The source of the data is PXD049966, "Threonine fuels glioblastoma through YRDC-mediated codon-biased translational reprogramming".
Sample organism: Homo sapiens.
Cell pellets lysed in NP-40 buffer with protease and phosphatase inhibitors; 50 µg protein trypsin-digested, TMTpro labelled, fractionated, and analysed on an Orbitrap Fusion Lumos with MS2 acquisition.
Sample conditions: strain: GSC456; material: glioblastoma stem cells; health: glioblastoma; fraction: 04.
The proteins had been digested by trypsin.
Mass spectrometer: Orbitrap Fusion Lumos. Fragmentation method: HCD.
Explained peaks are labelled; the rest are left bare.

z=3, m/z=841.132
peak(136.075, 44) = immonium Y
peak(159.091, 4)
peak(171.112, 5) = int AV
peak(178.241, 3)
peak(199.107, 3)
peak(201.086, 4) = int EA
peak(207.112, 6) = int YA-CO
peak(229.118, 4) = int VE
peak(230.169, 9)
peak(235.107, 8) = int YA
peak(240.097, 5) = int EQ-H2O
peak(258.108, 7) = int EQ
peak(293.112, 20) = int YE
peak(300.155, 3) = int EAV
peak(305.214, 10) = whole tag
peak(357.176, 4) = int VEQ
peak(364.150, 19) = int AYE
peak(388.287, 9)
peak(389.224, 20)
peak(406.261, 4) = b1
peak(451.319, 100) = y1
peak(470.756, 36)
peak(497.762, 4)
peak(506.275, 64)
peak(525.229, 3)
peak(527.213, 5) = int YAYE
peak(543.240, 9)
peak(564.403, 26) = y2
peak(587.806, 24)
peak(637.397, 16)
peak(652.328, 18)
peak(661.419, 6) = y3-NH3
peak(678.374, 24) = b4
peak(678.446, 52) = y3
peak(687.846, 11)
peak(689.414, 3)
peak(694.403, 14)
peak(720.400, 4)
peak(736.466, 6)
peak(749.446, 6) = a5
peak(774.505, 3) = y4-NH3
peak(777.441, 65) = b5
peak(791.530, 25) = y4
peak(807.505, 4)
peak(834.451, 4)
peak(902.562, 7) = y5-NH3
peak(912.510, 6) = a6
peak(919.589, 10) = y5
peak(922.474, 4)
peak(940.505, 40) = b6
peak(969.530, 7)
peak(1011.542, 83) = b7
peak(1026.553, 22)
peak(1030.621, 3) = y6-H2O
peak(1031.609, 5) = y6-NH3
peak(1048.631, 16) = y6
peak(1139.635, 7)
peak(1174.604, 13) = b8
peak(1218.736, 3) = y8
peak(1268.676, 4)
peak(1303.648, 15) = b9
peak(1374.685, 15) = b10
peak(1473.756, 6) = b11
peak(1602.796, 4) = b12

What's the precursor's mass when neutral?
2520.374 Da, where the mass equals 3 times (m/z − 1.00728).

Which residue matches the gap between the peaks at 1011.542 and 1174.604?
The two peaks differ by 163.062; this matches tyrosine (Y), residue mass 163.063.

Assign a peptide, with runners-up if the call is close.
1. (tmtpro)-TTGNVYAYEAVEQLNIK(tmtpro), probability 99%

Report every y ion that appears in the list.
y1, y2, y3, y4, y5, y6 and y8.

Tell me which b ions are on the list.
b1, b4, b5, b6, b7, b8, b9, b10, b11 and b12.

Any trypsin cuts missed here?
Missed sites: 0.